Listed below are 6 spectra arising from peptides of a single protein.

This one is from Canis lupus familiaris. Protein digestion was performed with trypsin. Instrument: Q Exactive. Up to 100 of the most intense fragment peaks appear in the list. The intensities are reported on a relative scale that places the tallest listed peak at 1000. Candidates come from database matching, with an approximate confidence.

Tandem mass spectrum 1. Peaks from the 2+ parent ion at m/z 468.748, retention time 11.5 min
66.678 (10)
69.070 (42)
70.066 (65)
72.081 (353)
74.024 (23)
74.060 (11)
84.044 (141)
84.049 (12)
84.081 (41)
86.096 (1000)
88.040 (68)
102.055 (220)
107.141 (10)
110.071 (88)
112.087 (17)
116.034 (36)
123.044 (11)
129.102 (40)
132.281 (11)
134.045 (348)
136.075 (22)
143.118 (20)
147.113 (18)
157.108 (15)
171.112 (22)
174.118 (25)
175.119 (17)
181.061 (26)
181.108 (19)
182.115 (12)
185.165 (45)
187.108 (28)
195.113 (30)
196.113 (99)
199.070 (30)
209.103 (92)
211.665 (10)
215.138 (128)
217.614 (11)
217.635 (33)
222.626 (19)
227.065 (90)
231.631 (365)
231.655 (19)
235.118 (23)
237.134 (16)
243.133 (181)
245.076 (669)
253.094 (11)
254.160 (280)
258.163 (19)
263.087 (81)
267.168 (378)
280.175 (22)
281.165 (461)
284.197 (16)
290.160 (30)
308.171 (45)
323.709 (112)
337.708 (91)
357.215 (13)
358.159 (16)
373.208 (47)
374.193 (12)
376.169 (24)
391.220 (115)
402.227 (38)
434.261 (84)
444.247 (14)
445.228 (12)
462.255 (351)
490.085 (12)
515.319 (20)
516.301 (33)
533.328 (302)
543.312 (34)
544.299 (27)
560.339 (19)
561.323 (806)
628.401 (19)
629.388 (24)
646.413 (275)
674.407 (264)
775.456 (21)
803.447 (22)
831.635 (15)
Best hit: RPHAVIED (secure, 99%)
Annotated peaks:
134.05 y(1)
263.09 y(2)
376.17 y(3)
254.16 b(2)
391.22 b(3)
462.26 b(4)
231.63 b(4)²⁺
561.32 b(5)
281.17 b(5)²⁺
674.41 b(6)
337.71 b(6)²⁺
803.45 b(7)
402.23 b(7)²⁺
116.03 y(1)-H2O
245.08 y(2)-H2O
358.16 y(3)-H2O
237.13 b(2)-NH3
373.21 b(3)-H2O
374.19 b(3)-NH3
444.25 b(4)-H2O
445.23 b(4)-NH3
222.63 b(4)-H2O²⁺
543.31 b(5)-H2O
544.30 b(5)-NH3
434.26 a(4)
533.33 a(5)
646.41 a(6)
775.46 a(7)
143.12 internal AV-CO
171.11 internal AV
181.11 internal HA-CO
209.10 internal HA
215.14 internal IE-CO
235.12 internal PH
243.13 internal IE
284.20 internal AVI
308.17 internal HAV
70.07 immonium P
72.08 immonium V
84.04 immonium E-H2O
86.10 immonium L/I
88.04 immonium D
102.06 immonium E
110.07 immonium H
112.09 immonium R-NH3

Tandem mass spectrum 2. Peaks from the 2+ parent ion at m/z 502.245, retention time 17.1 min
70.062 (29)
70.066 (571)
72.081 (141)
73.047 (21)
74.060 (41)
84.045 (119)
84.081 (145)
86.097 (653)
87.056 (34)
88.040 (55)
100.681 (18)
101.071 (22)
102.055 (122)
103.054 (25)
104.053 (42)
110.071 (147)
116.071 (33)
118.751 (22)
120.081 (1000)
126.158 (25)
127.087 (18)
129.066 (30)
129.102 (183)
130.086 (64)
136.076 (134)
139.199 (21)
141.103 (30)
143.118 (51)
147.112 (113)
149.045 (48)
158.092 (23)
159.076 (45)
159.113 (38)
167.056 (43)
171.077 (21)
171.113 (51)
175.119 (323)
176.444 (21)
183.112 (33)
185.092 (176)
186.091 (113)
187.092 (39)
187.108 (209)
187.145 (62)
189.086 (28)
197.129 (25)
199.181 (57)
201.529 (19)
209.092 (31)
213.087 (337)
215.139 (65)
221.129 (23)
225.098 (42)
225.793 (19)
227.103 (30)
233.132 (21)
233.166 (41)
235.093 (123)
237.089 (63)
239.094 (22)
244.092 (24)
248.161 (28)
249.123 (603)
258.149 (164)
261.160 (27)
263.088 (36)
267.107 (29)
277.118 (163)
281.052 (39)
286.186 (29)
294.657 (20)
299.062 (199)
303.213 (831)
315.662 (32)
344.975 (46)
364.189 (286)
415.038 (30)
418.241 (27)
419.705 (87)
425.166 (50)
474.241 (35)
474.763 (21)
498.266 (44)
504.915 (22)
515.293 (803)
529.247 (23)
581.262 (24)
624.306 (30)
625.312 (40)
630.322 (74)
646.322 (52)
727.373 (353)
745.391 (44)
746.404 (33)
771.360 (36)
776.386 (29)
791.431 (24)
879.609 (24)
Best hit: FEPDPDKR (secure, 99%)
Annotated peaks:
175.12 y(1)
303.21 y(2)
418.24 y(3)
515.29 y(4)
258.15 y(4)²⁺
630.32 y(5)
315.66 y(5)²⁺
727.37 y(6)
364.19 y(6)²⁺
277.12 b(2)
158.09 y(1)-NH3
286.19 y(2)-NH3
498.27 y(4)-NH3
419.71 y(7)-H2O²⁺
249.12 a(2)
185.09 internal PD-CO
209.09 internal EP-H2O
213.09 internal PD
227.10 internal EP
425.17 internal PDPD
70.07 immonium P
84.05 immonium E-H2O
84.08 immonium K-NH3
88.04 immonium D
102.06 immonium E
120.08 immonium F

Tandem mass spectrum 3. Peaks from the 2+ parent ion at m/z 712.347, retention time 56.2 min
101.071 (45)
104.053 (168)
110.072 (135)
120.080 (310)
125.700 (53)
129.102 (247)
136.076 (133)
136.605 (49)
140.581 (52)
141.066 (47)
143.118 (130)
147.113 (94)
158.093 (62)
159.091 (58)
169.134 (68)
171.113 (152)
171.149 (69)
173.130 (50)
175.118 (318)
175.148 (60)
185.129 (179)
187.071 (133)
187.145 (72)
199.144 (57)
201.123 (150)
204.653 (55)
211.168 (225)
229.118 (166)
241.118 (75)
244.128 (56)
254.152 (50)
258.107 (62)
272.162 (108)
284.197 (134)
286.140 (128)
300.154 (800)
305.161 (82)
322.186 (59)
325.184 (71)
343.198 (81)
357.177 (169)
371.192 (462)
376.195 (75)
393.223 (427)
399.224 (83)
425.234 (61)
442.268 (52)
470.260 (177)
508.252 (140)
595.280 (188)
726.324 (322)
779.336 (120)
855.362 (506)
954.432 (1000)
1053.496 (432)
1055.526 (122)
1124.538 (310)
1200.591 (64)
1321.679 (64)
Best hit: ADIAVVEMSDAFR (secure, 99%)
Annotated peaks:
175.12 y(1)
322.19 y(2)
393.22 y(3)
508.25 y(4)
595.28 y(5)
726.32 y(6)
855.36 y(7)
954.43 y(8)
1053.50 y(9)
1124.54 y(10)
187.07 b(2)
300.15 b(3)
371.19 b(4)
470.26 b(5)
158.09 y(1)-NH3
305.16 y(2)-NH3
376.20 y(3)-NH3
272.16 a(3)
343.20 a(4)
442.27 a(5)
143.12 internal AV-CO
171.11 internal AV
171.15 internal VV-CO
185.13 internal IA
199.14 internal VV
201.12 internal DI-CO
229.12 internal DI
284.20 internal IAV
399.22 internal DIAV
104.05 immonium M
120.08 immonium F

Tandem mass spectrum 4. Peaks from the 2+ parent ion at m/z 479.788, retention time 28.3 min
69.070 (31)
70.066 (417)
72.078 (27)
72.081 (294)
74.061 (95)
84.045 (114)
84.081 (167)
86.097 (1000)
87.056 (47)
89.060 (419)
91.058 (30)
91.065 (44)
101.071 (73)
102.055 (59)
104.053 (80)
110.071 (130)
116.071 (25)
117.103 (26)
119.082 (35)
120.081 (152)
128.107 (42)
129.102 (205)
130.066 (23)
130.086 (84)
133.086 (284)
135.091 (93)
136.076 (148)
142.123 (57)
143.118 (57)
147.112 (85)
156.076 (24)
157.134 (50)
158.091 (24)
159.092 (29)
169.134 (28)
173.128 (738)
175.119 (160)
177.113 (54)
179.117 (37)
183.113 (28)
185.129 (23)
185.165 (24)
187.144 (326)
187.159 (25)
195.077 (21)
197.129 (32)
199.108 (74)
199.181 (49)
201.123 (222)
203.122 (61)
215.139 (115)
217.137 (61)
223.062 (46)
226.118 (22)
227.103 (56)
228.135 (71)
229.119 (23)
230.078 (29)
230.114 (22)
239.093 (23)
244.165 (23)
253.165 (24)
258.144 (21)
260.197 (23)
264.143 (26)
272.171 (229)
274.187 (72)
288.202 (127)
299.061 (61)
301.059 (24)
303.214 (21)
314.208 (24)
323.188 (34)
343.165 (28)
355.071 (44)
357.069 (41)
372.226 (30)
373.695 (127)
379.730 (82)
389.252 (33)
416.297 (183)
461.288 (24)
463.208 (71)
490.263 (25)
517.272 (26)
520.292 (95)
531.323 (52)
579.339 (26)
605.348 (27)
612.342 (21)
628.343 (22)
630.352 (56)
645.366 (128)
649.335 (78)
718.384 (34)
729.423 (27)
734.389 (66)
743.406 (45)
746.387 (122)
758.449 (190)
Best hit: SILNDIRK (secure, 99%)
Annotated peaks:
147.11 y(1)
303.21 y(2)
416.30 y(3)
531.32 y(4)
645.37 y(5)
323.19 y(5)²⁺
758.45 y(6)
379.73 y(6)²⁺
201.12 b(2)
314.21 b(3)
129.10 y(1)-H2O
130.09 y(1)-NH3
628.34 y(5)-NH3
183.11 b(2)-H2O
173.13 a(2)
84.08 immonium K-NH3
86.10 immonium L/I
87.06 immonium N

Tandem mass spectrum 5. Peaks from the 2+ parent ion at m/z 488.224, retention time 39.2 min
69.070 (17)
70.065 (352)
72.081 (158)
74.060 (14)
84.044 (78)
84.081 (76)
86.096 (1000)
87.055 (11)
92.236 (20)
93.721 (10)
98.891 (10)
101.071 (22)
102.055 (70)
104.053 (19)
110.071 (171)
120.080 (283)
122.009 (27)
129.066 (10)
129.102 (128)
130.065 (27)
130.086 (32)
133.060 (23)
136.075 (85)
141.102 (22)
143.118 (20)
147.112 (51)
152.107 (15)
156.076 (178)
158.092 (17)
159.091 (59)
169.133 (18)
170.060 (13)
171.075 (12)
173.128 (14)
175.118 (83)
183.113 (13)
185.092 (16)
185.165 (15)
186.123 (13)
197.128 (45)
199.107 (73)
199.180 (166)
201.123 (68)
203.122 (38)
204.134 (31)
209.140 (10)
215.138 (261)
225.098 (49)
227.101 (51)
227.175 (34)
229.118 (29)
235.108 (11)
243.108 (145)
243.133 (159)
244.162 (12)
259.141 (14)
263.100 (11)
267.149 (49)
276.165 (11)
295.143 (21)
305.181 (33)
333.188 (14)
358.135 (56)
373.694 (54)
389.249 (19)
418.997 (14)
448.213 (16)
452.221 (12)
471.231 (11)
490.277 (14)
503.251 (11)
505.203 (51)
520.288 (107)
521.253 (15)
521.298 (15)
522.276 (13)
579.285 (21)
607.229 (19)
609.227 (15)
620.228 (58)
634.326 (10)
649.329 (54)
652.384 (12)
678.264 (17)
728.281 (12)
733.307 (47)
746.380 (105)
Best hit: LELDFDSH (secure, 99%)
Annotated peaks:
156.08 y(1)
243.11 y(2)
358.14 y(3)
505.20 y(4)
620.23 y(5)
733.31 y(6)
243.13 b(2)
225.10 y(2)-H2O
215.14 a(2)
201.12 internal LD-CO
229.12 internal LD
235.11 internal DF-CO
263.10 internal DF
84.04 immonium E-H2O
86.10 immonium L/I
102.06 immonium E
110.07 immonium H
120.08 immonium F

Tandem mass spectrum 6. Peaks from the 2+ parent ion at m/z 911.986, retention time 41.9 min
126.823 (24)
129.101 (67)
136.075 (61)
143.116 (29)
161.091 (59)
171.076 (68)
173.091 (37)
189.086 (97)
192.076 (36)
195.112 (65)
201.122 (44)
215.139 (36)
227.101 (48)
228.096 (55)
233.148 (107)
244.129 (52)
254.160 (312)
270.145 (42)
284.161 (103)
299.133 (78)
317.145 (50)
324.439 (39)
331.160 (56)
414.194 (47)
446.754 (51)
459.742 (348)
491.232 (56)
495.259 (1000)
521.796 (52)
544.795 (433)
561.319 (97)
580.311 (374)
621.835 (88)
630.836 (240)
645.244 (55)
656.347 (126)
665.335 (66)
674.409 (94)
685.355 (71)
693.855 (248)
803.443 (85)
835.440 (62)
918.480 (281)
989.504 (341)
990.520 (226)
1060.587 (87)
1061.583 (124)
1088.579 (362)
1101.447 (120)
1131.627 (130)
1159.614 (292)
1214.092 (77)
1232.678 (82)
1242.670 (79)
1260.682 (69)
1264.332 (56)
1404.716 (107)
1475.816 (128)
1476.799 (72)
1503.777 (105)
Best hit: RPHAVIEDAVATSGVSTL (secure, 99%)
Annotated peaks:
233.15 y(2)
254.16 b(2)
561.32 b(5)
674.41 b(6)
803.44 b(7)
918.48 b(8)
989.50 b(9)
495.26 b(9)²⁺
1088.58 b(10)
544.80 b(10)²⁺
1159.61 b(11)
580.31 b(11)²⁺
630.84 b(12)²⁺
1404.72 b(14)
1503.78 b(15)
215.14 y(2)-H2O
1242.67 b(12)-H2O
621.84 b(12)-H2O²⁺
693.86 b(14)-H2O²⁺
1060.59 a(10)
1131.63 a(11)
161.09 internal TS-CO
171.08 internal TS-H2O
173.09 internal AT
189.09 internal TS
244.13 internal SGV
317.15 internal ATSG
331.16 internal SGVS

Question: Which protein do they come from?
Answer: mitogen-activated protein kinase kinase kinase (MAP3K5, A0A8C0M897).

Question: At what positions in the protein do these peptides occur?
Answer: ADIAVVEMSDAFR (141-153), SILNDIRK (267-274), FEPDPDKR (911-918), LELDFDSH (1107-1114), RPHAVIED (1201-1208), RPHAVIEDAVATSGVSTL (1201-1218).

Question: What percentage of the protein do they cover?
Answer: Coverage: 55 of 1383 residues, 4%.